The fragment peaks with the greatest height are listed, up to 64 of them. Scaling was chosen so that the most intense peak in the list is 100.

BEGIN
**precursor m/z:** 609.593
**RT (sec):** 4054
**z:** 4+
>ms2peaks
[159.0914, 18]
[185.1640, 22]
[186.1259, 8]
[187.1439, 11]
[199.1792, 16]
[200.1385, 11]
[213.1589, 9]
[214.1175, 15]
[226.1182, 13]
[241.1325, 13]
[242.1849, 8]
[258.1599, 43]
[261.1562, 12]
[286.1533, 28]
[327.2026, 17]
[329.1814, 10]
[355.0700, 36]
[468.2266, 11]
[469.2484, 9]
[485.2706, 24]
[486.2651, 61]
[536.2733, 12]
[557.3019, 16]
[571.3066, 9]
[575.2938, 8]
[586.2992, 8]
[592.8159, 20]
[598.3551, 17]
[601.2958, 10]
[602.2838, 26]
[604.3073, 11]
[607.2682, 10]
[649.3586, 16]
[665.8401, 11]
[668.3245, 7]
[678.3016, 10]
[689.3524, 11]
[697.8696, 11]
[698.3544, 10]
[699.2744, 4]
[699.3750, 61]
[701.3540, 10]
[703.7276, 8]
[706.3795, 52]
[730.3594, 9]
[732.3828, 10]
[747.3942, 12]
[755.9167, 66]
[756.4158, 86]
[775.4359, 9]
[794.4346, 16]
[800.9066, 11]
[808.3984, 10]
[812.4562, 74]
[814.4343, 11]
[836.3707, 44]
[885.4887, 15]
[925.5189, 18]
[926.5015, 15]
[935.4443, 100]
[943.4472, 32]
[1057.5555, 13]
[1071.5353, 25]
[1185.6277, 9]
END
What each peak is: 261.1562: y2, 486.2651: y4, 557.3019: y5, 943.4472: y8, 1071.5353: y9, 536.2733: y9++, 592.8159: y10++, 649.3586: y11++, 706.3795: y12++, 755.9167: y13++, 571.3066: b5, 286.1533: b5++, 699.3750: b6, 812.4562: b7, 697.8696: y12-NH3++, 747.3942: y13-NH3++, 794.4346: b7-H2O, 185.1640: internal IV-CO, 213.1589: internal IV, 214.1175: internal VN, 226.1182: internal PQ, 242.1849: internal LK, 327.2026: internal IVN, 485.2706: internal LKDQ, 756.4158: y13++ 13C
Candidates:
1. [+42.0106]-ATLKDQLIVNLLKEEQAPQNK, 0.99
Explained intensity: 54% | Backbone bonds with an ion: 12 of 20 | From protein: L-lactate dehydrogenase A chain (Ldha, P06151) | Protein positions: 2-22 | Stretches of unproven order: A1-D5, E14-Q16, P18-Q19, N20-K21

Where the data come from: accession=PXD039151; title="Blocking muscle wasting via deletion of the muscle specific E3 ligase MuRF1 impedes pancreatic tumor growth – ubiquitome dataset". In terms of species, the sample is from Mus musculus. Conditions of this sample: material: tibialis anterior muscle (pooled); extract: diGly (K-ε-GG) ubiquitin remnant peptide enrichment. Digested with trypsin. Instrument used: Orbitrap Fusion Lumos. Fragmentation used: HCD.